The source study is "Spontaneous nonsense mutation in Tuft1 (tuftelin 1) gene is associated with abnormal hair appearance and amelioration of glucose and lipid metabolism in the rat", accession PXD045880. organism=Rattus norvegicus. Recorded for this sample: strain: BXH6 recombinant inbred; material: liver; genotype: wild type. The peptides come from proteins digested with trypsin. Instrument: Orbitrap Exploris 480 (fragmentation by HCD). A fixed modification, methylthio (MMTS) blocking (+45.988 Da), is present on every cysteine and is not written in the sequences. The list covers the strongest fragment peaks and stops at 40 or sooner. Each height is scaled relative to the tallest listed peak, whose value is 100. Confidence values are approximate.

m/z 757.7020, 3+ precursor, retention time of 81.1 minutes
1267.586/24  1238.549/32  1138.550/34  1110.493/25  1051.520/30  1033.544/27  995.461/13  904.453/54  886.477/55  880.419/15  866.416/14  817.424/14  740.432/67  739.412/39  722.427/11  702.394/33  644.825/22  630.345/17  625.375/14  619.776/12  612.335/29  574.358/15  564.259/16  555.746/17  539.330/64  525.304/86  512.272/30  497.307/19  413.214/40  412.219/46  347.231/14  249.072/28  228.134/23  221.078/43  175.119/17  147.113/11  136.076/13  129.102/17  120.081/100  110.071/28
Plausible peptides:
1. LNFHPEQEDQFFNLVHEK	very high
PTMs: none | Molecular formula: C104H147N27O31 | Theoretical neutral mass: 2270.0756 Da | Error: +3.8 ppm | Matched intensity: 40% | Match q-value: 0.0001 | Neutral mass: 2270.084 Da | Order taken from the database: L1-N2, F3-Q7, H16-E17
Assignments:
110.071  imm. H
120.081  imm. F
129.102  y1-H2O
147.113  y1
228.134  b2
413.214  y3
555.746  b9^2
619.776  b10^2
625.375  y5
739.412  y6
866.416  b7
880.419  b14^2
886.477  y7
995.461  b8
1033.544  y8
1110.493  b9
1238.549  b10